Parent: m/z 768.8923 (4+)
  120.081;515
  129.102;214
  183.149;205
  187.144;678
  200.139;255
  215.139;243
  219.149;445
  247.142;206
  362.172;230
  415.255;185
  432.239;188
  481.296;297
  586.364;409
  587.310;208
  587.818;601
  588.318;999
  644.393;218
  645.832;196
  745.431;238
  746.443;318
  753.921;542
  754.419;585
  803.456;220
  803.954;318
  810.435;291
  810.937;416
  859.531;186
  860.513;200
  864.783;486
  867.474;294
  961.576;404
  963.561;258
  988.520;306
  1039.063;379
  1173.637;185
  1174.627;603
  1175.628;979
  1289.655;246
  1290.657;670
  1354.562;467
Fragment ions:
415.26: y4
961.58: y9
481.30: y9++
586.36: y11++ +PL
753.92: y14++ +GYD
803.46: y15++ +V
215.14: b2 +TI
1354.56: b11
187.14: a2
644.39: internal PHIKAP
120.08: Imm-F
754.42: y14++ 13C
803.95: y15++ 13C
Peptide candidates:
1. TIDGFHYEDFELVGYDPLPHIKAPISV 90%
Modified residues: none | Theoretical neutral mass: 3071.5280 Da | Precursor mass error: +3.9 ppm | Matched intensity: 34% | Protein: Thymidylate synthase (thyA, B2UP71) | Protein positions: 245-271 | Measured neutral mass: 3071.540 Da

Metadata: Sample origin: Akkermansia muciniphila ATCC BAA-835. Experimental condition: strain: MucT (ATCC BAA-835); material: cells; medium: basal medium; treatment: vehicle control; time: 12 h. Peptides were generated by digestion with trypsin. Instrument: Orbitrap Exploris 480 (fragmentation by HCD).